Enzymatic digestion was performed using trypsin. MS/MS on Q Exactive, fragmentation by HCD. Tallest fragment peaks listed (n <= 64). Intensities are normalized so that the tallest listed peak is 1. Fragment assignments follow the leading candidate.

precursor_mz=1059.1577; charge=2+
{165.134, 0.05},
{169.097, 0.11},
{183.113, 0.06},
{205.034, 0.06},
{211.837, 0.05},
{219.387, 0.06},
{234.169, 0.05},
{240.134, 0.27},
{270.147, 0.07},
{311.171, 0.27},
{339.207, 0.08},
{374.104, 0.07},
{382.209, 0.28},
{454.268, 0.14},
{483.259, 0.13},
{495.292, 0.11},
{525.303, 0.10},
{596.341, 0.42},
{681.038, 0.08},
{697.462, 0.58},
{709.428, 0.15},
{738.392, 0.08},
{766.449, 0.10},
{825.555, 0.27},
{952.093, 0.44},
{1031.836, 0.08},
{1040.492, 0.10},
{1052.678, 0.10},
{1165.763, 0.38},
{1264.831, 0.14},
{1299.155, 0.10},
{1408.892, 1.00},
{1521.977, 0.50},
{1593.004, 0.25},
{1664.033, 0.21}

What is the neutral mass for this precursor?
In daltons, 2116.301, from (m/z − 1.00728) × 2.

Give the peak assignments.
697.462 -> y6, 825.555 -> y7, 1052.678 -> y9, 1165.763 -> y10, 1264.831 -> y11, 1408.892 -> y13, 1521.977 -> y14, 1593.004 -> y15, 1664.033 -> y16, 952.093 -> y19++, 454.268 -> b5, 525.303 -> b6, 596.341 -> b7, 709.428 -> b8, 766.449 -> b9, 169.097 -> internal PA, 240.134 -> internal PAA, 270.147 -> internal TPA, 311.171 -> internal PAAA, 382.209 -> internal PAAAA, 495.292 -> internal PAAAAI

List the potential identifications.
{"ITPAAAAIGSVLNIKPVLQIK": "99%"}

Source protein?
EDD domain protein, DegV family (ANACAC_03772, B0MJG0, Anaerostipes caccae), residues 176 to 196.

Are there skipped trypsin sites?
No site was missed.

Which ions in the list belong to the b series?
b5, b6, b7, b8 and b9.

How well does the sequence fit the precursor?
Against the calculated m/z of 1059.1565, the error is +1.2 ppm.